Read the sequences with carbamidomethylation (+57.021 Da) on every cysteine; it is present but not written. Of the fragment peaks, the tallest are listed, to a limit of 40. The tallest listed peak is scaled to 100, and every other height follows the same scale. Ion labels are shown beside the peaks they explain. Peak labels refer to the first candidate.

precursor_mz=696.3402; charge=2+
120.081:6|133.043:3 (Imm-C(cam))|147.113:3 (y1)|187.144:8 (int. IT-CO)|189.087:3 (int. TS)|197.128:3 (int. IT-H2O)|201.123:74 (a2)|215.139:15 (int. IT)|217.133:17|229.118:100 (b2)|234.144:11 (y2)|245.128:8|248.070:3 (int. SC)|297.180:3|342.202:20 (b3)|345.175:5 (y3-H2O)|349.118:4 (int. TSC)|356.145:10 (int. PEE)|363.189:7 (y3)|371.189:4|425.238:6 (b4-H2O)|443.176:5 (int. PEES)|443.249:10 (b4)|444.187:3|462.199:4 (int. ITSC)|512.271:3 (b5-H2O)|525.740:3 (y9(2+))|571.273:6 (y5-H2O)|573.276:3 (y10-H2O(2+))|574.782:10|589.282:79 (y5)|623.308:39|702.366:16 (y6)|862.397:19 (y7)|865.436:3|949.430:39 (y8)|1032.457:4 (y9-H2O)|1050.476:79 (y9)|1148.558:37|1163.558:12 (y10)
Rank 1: DLITSCLPEESK
Posterior probability: 0.99
Other possibilities: nothing close
Calculated monoisotopic mass: 1390.6650 Da | Precursor error: +0.6 ppm | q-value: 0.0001 | Taxon: Psylliodes chrysocephalus | Order not fixed by the main ion series: D1-L2, P8-E9

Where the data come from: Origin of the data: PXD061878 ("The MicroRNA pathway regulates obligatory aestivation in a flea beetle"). The sample was obtained from Psylliodes chrysocephalus. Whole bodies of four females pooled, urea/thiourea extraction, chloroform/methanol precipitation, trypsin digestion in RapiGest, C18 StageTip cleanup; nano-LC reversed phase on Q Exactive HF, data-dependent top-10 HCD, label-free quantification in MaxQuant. Peptides were produced with trypsin as the protease. Fragmented by HCD.